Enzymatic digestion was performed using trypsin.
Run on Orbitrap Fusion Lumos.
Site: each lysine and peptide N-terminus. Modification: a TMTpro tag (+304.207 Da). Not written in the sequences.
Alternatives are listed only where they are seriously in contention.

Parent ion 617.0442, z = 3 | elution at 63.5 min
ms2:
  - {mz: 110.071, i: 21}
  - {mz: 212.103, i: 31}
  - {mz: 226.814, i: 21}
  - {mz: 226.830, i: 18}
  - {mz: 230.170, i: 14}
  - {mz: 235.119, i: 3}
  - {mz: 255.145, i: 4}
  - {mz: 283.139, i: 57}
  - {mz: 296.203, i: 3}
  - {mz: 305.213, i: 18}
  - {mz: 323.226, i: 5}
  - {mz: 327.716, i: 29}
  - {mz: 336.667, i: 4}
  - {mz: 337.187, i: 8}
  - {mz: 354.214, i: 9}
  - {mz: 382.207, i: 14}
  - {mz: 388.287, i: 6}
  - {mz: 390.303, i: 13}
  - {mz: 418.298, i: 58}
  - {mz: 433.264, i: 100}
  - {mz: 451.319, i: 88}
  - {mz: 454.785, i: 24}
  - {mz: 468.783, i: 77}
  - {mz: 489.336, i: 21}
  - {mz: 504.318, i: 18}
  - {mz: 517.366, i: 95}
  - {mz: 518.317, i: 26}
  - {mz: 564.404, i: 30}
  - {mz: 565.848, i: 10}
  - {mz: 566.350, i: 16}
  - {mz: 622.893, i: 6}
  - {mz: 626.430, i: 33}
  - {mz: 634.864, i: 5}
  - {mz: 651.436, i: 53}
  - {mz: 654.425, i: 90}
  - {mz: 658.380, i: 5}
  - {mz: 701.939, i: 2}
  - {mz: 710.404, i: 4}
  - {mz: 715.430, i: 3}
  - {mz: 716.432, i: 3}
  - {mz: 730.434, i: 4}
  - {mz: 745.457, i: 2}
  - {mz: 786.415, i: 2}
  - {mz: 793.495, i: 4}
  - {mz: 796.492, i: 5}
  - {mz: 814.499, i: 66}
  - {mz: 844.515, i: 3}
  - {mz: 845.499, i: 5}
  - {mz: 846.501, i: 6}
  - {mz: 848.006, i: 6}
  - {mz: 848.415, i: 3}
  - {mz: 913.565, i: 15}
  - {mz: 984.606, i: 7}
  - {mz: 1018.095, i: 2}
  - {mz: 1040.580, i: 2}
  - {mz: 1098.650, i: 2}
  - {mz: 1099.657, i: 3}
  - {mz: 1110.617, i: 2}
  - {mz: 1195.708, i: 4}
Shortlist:
- LVHPNAVYSIK: secure, 99%
Chemical formula: C74[13C]14H143N17[15N]4O21
Neutral mass: 1848.111 Da
Stretches of unproven order: none
Ion assignments:
- b5++, 433.26
- b2, 517.37
- b3, 654.43
- y1, 451.32
- b6++, 468.78
- y4, 814.50
- b1, 418.30
- internal PNA, 283.14
- y3, 651.44
- a3, 626.43
- internal PN, 212.10
- y2, 564.40
- b3++, 327.72
- b7++, 518.32
- Imm-H, 110.07
- cleaved tag, 305.21
- y5, 913.57
- internal PNAV, 382.21
- a1, 390.30
- y6, 984.61
- y4-H2O, 796.49
- y8, 1195.71
- internal HP, 235.12
- y7 iso1, 1099.66
- y7, 1098.65